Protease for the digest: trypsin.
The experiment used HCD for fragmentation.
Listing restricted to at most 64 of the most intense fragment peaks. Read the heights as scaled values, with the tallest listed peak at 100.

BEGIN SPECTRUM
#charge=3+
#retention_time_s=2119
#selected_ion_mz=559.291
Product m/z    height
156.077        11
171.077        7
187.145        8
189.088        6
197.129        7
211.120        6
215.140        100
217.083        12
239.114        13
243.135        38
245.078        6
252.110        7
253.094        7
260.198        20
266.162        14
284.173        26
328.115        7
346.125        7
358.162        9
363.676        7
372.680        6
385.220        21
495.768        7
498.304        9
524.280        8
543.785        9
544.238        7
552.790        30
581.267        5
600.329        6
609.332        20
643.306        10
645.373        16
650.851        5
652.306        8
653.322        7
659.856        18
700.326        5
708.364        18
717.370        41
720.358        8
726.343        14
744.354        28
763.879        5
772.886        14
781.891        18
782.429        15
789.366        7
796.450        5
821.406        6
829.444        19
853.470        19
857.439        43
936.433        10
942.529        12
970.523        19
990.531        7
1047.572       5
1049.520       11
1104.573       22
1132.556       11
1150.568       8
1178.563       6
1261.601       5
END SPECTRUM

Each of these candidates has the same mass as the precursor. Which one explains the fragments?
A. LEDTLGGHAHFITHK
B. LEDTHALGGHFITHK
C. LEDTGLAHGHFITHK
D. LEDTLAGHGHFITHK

Answer: A

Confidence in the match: secure
Annotated peaks: y2 +HK at 284.173, y3 +T at 385.220, y4 +I at 498.304, y5 +F at 645.373, y6 +H at 782.429, y7 +A at 853.470, y8 +H at 990.531, y8(2+) at 495.768, y9(2+) +G at 524.280, y10 +G at 1104.573, y10(2+) at 552.790, y11(2+) +L at 609.332, y12(2+) +T at 659.856, y13(2+) +D at 717.370, y14(2+) +E at 781.891, b2 +LE at 243.135, b3 +D at 358.162, b11 at 1178.563, y2-18 at 266.162, y10-18(2+) at 543.785, y11-18(2+) at 600.329, y12-18(2+) at 650.851, y13-18(2+) at 708.364, y14-18(2+) at 772.886, a2 at 215.140, a11 at 1150.568, internal-DT-28 at 189.088, internal-TH-28 at 211.120, internal-DT at 217.083, internal-TH at 239.114, internal-ED at 245.078, internal-GGH at 252.110, internal-EDT-18 at 328.115, internal-EDT at 346.125